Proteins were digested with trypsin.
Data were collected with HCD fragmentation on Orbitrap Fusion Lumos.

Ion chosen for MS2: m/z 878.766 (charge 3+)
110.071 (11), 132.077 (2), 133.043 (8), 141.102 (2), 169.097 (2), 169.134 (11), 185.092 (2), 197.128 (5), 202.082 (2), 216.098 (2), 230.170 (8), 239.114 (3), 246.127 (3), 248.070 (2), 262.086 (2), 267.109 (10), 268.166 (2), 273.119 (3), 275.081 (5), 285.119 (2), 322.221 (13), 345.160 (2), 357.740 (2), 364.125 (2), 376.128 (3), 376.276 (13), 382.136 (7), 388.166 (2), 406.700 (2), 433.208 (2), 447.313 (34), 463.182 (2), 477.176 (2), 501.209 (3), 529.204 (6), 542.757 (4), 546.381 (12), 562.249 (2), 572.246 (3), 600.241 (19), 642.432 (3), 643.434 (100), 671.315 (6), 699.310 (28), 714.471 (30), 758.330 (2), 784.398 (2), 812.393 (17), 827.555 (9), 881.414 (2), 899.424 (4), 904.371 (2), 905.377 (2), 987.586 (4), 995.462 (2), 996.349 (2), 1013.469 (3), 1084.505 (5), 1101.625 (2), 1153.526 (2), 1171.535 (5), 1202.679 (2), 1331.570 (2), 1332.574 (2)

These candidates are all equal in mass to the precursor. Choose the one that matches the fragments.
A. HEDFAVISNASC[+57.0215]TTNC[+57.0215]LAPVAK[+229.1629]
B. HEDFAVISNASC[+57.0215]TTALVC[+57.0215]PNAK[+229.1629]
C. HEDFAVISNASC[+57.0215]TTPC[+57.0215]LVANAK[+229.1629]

A, that is, HEDFAVISNASC[+57.0215]TTNC[+57.0215]LAPVAK[+229.1629].

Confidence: 99%
Assigned peaks: imm(H) (110.071) | imm(C(cam)) (133.043) | int(AP-CO) (141.102) | int(AP) (169.097) | int(PV-CO) (169.134) | int(PV) (197.128) | int(SN) (202.082) | int(TN) (216.098) | intact tag (230.170) | a2 (239.114) | int(SC[+57.0215]) (248.070) | int(C[+57.0215]T) (262.086) | b2 (267.109) | int(APV) (268.166) | int(SNA) (273.119) | int(NC[+57.0215]) (275.081) | y4 2+ (322.221) | int(C[+57.0215]LA) (345.160) | y5 2+ (357.740) | b3-H2O (364.125) | int(TNC[+57.0215]) (376.128) | y1 (376.276) | b3 (382.136) | int(NC[+57.0215]L) (388.166) | b7 2+ (406.700) | int(DFAV) (433.208) | y2 (447.313) | int(EDFA) (463.182) | int(C[+57.0215]TTN) (477.176) | a4 (501.209) | b4 (529.204) | b10 2+ (542.757) | y3 (546.381) | a5 (572.246) | b5 (600.241) | y4 (643.434) | a6 (671.315) | b6 (699.310) | y5 (714.471) | b14-H2O 2+ (758.330) | a7 (784.398) | b7 (812.393) | y6 (827.555) | b8-H2O (881.414) | b8 (899.424) | b16 2+ (904.371) | y7 (987.586) | b9-H2O (995.462) | b9 (1013.469) | b10 (1084.505) | y8 (1101.625) | b11-H2O (1153.526) | b11 (1171.535) | y9 (1202.679) | b12 (1331.570) | b12 isotope (1332.574)